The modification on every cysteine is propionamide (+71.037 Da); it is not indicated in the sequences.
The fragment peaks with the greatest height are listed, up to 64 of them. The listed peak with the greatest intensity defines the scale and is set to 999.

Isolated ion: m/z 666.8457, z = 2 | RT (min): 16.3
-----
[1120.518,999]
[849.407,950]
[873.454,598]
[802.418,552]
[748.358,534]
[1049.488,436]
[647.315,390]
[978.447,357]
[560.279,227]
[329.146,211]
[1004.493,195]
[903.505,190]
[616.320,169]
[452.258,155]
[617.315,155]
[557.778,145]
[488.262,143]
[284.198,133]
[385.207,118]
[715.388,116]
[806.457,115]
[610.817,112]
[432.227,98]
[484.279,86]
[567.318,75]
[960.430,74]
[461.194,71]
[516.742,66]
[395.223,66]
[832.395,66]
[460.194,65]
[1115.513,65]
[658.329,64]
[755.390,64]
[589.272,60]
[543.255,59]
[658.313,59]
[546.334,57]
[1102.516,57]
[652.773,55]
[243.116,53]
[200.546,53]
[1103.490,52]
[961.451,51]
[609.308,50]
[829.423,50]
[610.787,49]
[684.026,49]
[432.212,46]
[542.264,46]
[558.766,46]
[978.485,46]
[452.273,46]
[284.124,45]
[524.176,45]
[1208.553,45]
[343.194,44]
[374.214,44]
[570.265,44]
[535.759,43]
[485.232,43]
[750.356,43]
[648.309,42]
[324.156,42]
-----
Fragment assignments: 284.20 is b3; 385.21 is internal-LAAE; 432.23 is y3; 484.28 is b5; 516.74 is y9-NH3++; 542.26 is y4-H2O; 543.26 is y4-NH3; 560.28 is y4; 567.32 is b6-H2O; 617.32 is y11++; 647.32 is y5; 658.33 is precursor-NH3++; 748.36 is y6; 755.39 is b8-H2O; 832.40 is y7-NH3; 849.41 is y7; 960.43 is y8-H2O; 978.45 is y8; 1049.49 is y9; 1102.52 is y10-H2O; 1103.49 is y10-NH3; 1120.52 is y10
Candidate peptides:
- VLAAETTSQQER (confidence 0.99)
Elemental formula: C54H93N17O22
Precursor mass error: +6.6 ppm
Bonds covered: 9 of 11
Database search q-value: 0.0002
Protein's organism: Homo sapiens
Order not shown by the fragments: Q10-R12

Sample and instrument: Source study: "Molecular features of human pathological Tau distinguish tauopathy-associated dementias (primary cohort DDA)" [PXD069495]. This one is from Homo sapiens. Sample details: material: cerebral cortex; clinical group: Alzheimer disease; extract: sarkosyl-insoluble fraction. The proteins were cleaved with trypsin. Data were collected on timsTOF Pro.